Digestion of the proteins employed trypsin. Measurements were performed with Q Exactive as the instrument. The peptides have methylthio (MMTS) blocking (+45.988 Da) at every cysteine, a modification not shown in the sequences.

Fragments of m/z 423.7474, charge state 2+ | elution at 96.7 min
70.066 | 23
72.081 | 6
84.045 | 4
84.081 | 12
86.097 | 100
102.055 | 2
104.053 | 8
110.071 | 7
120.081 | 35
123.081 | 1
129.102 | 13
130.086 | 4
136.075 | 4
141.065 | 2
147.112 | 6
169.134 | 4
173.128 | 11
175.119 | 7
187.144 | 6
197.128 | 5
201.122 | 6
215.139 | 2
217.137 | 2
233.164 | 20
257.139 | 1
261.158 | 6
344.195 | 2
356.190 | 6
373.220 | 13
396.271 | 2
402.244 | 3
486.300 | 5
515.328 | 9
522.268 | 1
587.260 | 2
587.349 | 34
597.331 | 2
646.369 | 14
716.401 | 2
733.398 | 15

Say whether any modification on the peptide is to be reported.
Nope.

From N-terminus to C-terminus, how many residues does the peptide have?
It contains 7 residues.

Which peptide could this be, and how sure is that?
LSMLNIR
Confidence: high

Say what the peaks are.
86.097: Imm-L/I
104.053: Imm-M
173.128: a2
175.119: y1
201.122: b2
402.244: y3
515.328: y4
646.369: y5
733.398: y6

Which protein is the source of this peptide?
Ubiquitin fusion degradation protein 1 (UFD1, P53044), residues 58 to 64.

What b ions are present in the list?
b2.

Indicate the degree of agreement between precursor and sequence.
Computed m/z 423.7469, giving +1.1 ppm error.